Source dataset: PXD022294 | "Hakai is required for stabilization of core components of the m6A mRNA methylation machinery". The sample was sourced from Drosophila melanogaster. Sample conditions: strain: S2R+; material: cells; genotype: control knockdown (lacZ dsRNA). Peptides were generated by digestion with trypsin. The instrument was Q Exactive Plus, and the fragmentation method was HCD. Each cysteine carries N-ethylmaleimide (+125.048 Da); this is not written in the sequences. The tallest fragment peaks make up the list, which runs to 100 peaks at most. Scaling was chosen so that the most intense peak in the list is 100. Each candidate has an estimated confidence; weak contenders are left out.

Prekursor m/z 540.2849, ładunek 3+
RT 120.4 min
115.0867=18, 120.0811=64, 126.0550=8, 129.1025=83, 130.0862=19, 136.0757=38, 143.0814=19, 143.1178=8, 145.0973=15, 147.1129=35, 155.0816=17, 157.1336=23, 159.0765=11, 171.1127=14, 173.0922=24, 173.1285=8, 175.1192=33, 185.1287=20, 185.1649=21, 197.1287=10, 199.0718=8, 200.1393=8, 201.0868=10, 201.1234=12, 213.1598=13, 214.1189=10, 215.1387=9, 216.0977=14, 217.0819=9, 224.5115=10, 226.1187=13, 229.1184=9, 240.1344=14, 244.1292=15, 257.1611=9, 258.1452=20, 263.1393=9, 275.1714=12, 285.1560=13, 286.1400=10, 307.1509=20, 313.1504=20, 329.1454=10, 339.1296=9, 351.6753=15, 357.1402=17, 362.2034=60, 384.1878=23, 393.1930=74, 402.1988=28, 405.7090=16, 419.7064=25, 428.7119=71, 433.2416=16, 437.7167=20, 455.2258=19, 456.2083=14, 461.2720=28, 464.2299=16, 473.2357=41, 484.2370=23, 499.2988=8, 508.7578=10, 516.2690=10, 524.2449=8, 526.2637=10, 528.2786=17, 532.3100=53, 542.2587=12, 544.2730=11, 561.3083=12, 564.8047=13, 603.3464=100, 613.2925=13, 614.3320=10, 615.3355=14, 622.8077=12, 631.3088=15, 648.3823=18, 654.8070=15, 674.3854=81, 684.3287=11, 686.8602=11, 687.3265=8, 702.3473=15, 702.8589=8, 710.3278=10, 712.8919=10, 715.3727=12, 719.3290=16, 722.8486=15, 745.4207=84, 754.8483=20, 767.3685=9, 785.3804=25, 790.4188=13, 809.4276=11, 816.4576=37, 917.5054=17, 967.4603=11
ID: QSSAVSAATAAAAAVSQK (0.99)
Mods: none | Chemical formula: C66H115N21O26 | Theoretical neutral mass: 1617.8322 Da | Matched intensity: 45% | Bond coverage: 13 of 17 | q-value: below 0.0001 | Taxon: Drosophila melanogaster | Neutral mass: 1617.833 Da
Matched peaks: y6 603.3464; y8 745.4207; y1-H2O 129.1025; y7 674.3854; y3 362.2034; y5 532.3100; b5 473.2357; y9 816.4576; y1 147.1129; y4 461.2720; b9-H2O 785.3804; y3-NH3²⁺ 173.0922; y2-NH3 258.1452; b5-H2O 455.2258; y1-NH3 130.0862; b4-NH3 357.1402; y10 917.5054; b7 631.3088; b8 702.3473; int AAT 244.1292; b2 216.0977; b5-NH3 456.2083; int AAAA 285.1560; int AAT-H2O 226.1187; b7-H2O 613.2925; y13-H2O²⁺ 564.8047; b6-H2O 542.2587; y2 275.1714; b8-H2O 684.3287; int AAA 214.1189; y2-H2O 257.1611; b2-NH3 199.0718